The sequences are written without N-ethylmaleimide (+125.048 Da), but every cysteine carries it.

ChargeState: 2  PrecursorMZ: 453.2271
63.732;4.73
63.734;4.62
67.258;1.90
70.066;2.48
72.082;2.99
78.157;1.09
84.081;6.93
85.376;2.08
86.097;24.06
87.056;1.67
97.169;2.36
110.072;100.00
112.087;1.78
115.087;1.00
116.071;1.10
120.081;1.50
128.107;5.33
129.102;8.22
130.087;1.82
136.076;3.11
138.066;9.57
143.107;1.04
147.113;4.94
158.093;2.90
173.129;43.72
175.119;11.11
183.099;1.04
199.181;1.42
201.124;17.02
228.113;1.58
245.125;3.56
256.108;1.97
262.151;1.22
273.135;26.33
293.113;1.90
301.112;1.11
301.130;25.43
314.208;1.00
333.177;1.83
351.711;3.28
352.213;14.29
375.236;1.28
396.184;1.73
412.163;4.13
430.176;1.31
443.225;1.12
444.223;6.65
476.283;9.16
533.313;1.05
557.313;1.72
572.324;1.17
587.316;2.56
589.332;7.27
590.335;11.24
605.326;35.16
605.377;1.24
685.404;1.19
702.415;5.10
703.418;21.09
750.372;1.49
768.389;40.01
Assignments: 175.119 = y(1), 262.151 = y(2), 375.236 = y(3), 476.283 = y(4), 605.326 = y(5), 768.389 = y(6), 301.130 = b(2), 430.176 = b(3), 158.093 = y(1)-17, 245.125 = y(2)-17, 587.316 = y(5)-18, 750.372 = y(6)-18, 412.163 = b(3)-18, 273.135 = a(2), 444.223 = p-18^2+, 293.113 = int YE, 86.097 = imm L/I, 110.072 = imm H, 112.087 = imm R-17, 136.076 = imm Y
Matches:
1. HYETISR (very high)
Formula: C39H60N12O13; Calculated mass: 904.4403 Da; Precursor mass error: -0.7 ppm; Backbone bonds with an ion: 6 of 6; Observed mass: 904.440 Da; Stretches of unproven order: none
Another precursor seems to contribute: SIIGAKGEK [z=2] - 147.113 = y(1), 201.124 = b(2), 314.208 = b(3), 333.177 = y(3), 589.332 = y(6), 702.415 = y(7)

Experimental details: The sample was sourced from Drosophila melanogaster. Experimental condition: strain: S2R+; material: cells; genotype: control knockdown (lacZ dsRNA). Digestion of the proteins employed trypsin. Instrument: Q Exactive Plus (fragmentation by HCD).